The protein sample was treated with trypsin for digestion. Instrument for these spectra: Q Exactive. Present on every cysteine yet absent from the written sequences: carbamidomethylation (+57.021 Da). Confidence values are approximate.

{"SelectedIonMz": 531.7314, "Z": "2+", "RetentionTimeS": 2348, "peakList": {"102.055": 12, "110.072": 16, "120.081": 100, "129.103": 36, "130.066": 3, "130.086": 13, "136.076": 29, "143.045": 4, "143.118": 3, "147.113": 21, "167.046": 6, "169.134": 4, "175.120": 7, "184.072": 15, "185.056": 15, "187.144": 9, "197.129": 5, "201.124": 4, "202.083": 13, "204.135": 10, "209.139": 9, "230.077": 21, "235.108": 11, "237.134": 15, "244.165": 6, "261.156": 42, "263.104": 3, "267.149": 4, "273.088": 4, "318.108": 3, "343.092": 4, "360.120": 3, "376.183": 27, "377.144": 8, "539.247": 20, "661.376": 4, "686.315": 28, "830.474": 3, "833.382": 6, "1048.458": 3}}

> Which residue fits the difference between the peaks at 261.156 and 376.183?
Delta = 115.027; match: aspartate (D) (residue mass 115.027).

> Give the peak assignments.
120.081 imm F; 129.103 y(1)-H2O; 130.086 y(1)-NH3; 136.076 imm Y; 147.113 y(1); 202.083 a(2); 204.135 y(2); 230.077 b(2); 235.108 int DF-CO; 261.156 y(3); 263.104 int DF; 360.120 b(3)-NH3; 376.183 y(4); 377.144 b(3); 539.247 y(5); 686.315 y(6); 833.382 y(7)

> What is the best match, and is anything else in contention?
NDFFYDGGK
Assignment confidence: high

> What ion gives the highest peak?
Ion: imm F. m/z: 120.081. Corresponds to the immonium ion of phenylalanine.

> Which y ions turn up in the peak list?
y1, y2, y3, y4, y5, y6 and y7.

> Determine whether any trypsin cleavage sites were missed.
It has none.